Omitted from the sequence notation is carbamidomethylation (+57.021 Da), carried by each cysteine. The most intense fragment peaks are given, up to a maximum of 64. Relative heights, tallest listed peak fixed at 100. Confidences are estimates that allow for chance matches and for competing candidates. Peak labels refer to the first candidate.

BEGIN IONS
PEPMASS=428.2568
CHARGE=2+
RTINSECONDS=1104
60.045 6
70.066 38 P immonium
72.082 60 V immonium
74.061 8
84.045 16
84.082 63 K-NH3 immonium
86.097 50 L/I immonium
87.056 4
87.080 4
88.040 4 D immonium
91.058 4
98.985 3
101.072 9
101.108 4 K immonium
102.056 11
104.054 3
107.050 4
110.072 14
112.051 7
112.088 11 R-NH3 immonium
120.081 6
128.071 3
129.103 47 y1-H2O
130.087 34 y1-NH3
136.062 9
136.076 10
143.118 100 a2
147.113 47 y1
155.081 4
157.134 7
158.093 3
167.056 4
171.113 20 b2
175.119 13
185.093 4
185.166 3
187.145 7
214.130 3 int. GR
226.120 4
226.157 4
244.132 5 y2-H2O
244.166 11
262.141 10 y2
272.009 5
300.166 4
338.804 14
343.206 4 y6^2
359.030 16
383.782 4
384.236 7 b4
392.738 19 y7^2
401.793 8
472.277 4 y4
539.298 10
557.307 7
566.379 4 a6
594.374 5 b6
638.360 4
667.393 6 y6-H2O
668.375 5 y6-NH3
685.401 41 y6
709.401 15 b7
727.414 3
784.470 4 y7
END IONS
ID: AVGRPLDK
Certainty: fairly high
Molecular formula: C37H66N12O11
Precursor mass error: +1.9 ppm
Bond coverage: 5 of 7
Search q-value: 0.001
Protein's organism: Homo sapiens
Specificity: one end was not made by the enzyme
Order taken from the database: G3-R4, P5-L6

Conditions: The material is from Homo sapiens. Digestion protease: trypsin. Acquired with HCD fragmentation.